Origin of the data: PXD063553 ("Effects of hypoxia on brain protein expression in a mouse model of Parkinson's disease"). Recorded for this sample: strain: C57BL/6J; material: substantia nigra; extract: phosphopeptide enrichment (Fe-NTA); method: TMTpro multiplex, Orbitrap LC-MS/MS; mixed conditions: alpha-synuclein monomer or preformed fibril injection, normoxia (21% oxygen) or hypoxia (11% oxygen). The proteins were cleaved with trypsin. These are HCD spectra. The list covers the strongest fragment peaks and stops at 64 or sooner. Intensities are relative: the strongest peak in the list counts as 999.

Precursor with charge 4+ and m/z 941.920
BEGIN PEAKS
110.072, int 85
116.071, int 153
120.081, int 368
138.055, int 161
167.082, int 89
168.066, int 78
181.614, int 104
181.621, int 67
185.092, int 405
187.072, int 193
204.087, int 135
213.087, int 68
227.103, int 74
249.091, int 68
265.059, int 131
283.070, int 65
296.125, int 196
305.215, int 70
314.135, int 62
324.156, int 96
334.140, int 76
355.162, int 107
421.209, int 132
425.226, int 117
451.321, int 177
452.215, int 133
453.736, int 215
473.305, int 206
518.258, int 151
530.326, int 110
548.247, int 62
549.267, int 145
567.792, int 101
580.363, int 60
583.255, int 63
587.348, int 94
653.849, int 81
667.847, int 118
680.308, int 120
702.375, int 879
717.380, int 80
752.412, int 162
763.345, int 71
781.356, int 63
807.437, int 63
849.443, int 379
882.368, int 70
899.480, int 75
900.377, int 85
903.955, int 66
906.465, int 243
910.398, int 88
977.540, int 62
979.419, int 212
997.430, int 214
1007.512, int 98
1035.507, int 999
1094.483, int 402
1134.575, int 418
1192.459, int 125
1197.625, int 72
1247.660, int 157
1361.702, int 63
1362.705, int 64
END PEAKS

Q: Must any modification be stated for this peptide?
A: Yes, the peptide carries a TMTpro tag on the N-terminus, oxidation on M20 and phosphorylation on S32.

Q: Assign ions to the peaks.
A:
- 1035.507: b8
- 702.375: b5
- 1134.575: b9
- 185.092: y2-H3PO4
- 1094.483: y10-H3PO4
- 849.443: b6
- 120.081: imm F
- 906.465: b7
- 997.430: y9-H3PO4
- 473.305: b2
- 187.072: GE internal
- 1247.660: b10
- 116.071: y1
- 549.267: PPPEQ internal
- 452.215: PPEQ internal
- 421.209: EPPP internal
- 265.059: y2-H2O
- 1192.459: y10
- 680.308: PPPEQM internal
- 530.326: b3
- 355.162: PEQ internal
- 1007.512: a8
- 324.156: EPP internal
- 587.348: b4
- 900.377: y8-H3PO4
- 334.140: FGE internal
- 227.103: EP internal
- 305.215: tag ion
- 249.091: TM(+15.99) internal
- 283.070: y2
- 1362.705: b11 M+1
- 1361.702: b11
- 583.255: PPEQM internal
- 314.135: y3-H3PO4

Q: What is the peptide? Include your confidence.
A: (+304.21)-PAGGDFGEVLNSTANATSTM(+15.99)TTEPPPEQMTES(+79.97)P [98%]